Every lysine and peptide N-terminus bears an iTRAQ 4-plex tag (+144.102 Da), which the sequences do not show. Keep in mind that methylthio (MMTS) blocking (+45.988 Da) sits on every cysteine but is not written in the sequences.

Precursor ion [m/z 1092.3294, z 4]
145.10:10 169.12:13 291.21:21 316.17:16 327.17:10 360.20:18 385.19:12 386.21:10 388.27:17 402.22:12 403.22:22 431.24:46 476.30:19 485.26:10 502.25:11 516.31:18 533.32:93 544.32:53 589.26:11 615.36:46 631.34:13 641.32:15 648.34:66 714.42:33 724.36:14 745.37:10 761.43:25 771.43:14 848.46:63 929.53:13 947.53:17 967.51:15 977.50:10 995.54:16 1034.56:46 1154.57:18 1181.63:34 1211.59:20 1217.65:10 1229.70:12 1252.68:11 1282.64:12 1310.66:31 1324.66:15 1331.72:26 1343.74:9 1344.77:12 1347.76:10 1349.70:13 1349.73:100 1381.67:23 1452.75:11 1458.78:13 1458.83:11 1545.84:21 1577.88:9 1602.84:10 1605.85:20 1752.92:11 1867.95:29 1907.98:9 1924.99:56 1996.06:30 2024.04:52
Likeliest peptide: SQAIAVGWKDNFFDGVPITSGGQTGPVPAFSVSLNGGQK
Estimated probability: 0.90
Other possibilities: -
Mods: only the fixed ones | Monoisotopic mass: 4365.2759 Da | Matched intensity: 42% | Bonds covered: 17 of 38 | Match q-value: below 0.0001 | Order not fixed by the main ion series: S1-Q2, W8-K9, P17-N35, G37-Q38
Fragment ions: 291.21 [y1], 476.30 [y3], 533.32 [y4], 360.20 [b2], 431.24 [b3], 544.32 [b4], 615.36 [b5], 714.42 [b6], 771.43 [b7], 1229.70 [b9], 1344.77 [b10], 1458.78 [b11], 1605.85 [b12], 1752.92 [b13], 1867.95 [b14], 1924.99 [b15], 2024.04 [b16], 929.53 [y8-NH3], 1331.72 [y12-NH3], 1907.98 [b15-NH3], 1996.06 [a16]

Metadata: Taxonomy: Acidithiobacillus ferrooxidans ATCC 53993. Conditions of this sample: strain: ATCC 53993; material: cells; itraq mix: control (114), adapted to 100 mM CdSO4 (115), 60 min shock in 75 mM CdSO4 (116). The proteins underwent trypsin digestion. Spectra were acquired on TripleTOF 5600.